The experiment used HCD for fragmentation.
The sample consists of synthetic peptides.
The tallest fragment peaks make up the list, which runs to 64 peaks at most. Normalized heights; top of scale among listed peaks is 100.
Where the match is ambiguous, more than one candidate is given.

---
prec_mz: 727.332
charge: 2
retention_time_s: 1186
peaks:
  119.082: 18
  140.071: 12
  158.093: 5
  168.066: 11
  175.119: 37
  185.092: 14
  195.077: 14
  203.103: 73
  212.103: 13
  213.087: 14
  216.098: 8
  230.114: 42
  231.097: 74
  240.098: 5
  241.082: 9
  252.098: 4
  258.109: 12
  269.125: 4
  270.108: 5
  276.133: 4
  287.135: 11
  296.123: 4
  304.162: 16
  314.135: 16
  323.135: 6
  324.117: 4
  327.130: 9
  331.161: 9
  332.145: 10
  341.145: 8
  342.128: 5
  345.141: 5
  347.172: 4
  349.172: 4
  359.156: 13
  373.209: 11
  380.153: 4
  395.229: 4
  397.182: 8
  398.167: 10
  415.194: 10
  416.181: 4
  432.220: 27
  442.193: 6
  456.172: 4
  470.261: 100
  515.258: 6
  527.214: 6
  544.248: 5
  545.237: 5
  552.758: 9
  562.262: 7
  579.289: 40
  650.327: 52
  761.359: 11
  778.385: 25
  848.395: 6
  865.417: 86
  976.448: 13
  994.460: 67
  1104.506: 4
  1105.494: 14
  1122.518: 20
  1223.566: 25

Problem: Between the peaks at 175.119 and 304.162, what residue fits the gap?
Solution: Observed difference: 129.043. Matching residue: glutamate (E). Residue mass: 129.043.

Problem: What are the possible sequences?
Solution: TETQESQAFQER - 99%

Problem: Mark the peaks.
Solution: 865.42: y7; 231.10: b2; 203.10: a2; 994.46: y8; 650.33: y5; 230.11: internal TQ; 579.29: y4; 175.12: y1; 432.22: y3; 778.39: y6; 1223.57: y10; 1122.52: y9; 304.16: y2; 314.14: b3-H2O; 1105.49: y9-NH3; 213.09: b2-H2O; 359.16: internal ETQ; 976.45: y8-H2O; 212.10: internal TQ-H2O; 258.11: internal QE; 761.36: y6-NH3; 287.14: y2-NH3; 415.19: y3-NH3; 332.15: b3; 327.13: internal QES-H2O; 552.76: y9-H2O^2+; 341.15: internal ETQ-H2O; 216.10: internal SQ; 562.26: y4-NH3; 442.19: b4-H2O; 848.40: y7-NH3; 240.10: internal QE-H2O; 158.09: y1-NH3; 345.14: internal QES; 276.13: internal FQ; 416.18: internal ESQA; 1104.51: y9-H2O; 347.17: internal QAF

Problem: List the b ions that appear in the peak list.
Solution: b2 and b3.